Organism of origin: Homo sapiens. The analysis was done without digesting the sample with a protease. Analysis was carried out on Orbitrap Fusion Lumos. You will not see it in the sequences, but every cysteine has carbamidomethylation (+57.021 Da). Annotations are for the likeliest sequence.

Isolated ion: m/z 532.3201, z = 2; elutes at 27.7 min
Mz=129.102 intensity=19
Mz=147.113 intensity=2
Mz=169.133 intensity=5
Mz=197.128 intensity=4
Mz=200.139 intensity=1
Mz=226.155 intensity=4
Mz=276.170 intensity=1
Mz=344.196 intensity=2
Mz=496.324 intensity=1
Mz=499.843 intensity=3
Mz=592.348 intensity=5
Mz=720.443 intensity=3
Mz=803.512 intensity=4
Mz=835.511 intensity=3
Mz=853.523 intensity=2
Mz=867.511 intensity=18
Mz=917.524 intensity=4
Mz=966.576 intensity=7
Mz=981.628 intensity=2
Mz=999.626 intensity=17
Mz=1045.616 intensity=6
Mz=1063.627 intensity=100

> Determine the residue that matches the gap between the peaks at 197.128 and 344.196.
The distance between the peaks is 147.068, which fits the residue mass of phenylalanine (F), 147.068.

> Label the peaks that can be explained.
129.10 → y1-H2O+
147.11 → y1+
169.13 → a2+
197.13 → b2+
344.20 → b3+
592.35 → y5+
720.44 → y6+
803.51 → y7-CH4SO+
853.52 → b8-CH4SO+
867.51 → y7+
917.52 → b8+
966.58 → y8+
1063.63 → p+

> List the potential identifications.
PVFKGIM(+15.99)KK [very high, 99%]